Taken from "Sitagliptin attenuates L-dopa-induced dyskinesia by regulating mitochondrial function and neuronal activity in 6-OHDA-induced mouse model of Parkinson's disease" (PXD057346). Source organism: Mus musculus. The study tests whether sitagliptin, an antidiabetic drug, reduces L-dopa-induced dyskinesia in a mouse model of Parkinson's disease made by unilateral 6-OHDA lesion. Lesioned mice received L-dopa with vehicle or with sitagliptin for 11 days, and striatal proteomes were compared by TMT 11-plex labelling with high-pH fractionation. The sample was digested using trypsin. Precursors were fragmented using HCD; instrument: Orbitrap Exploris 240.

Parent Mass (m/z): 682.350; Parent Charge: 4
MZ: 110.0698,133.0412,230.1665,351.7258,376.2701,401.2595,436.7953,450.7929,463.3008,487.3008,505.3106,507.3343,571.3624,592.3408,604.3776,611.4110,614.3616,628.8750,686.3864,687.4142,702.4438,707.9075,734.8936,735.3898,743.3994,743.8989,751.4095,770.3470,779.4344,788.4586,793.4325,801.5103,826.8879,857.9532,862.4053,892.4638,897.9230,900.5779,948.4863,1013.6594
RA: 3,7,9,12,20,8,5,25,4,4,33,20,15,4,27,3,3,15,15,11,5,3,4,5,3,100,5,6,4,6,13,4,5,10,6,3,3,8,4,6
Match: (tmt)-K(tmt)DVVIQDDDVEC(cam)TM(ox)VEK(tmt) - 99%
Modified residues: a TMT 6/10/11-plex tag on the N-terminus, a TMT 6/10/11-plex tag on K1, carbamidomethylation on C12, oxidation on M14 and a TMT 6/10/11-plex tag on K17
Formula: C107[13C]12H199N24[15N]3O40S2
Calculated monoisotopic mass: 2725.4123 Da
Bond coverage: 14 of 16
Neutral mass: 2725.371 Da
Order not shown by the fragments: K1-D2, C12-T13
Peak annotations: 133.0412 is imm C(cam); 230.1665 is intact tag; 351.7258 is b2 2+; 376.2701 is y1; 401.2595 is b3 2+; 450.7929 is b4 2+; 487.3008 is y2-H2O; 505.3106 is y2; 507.3343 is b5 2+; 571.3624 is b6 2+; 604.3776 is y3; 628.8750 is b7 2+; 686.3864 is b8 2+; 687.4142 is y4-CH4SO; 702.4438 is b2; 734.8936 is b9-H2O 2+; 735.3898 is b9-NH3 2+; 743.8989 is b9 2+; 751.4095 is y4; 788.4586 is y5-CH4SO; 793.4325 is b10 2+; 801.5103 is b3; 857.9532 is b11 2+; 900.5779 is b4; 948.4863 is y6-CH4SO; 1013.6594 is b5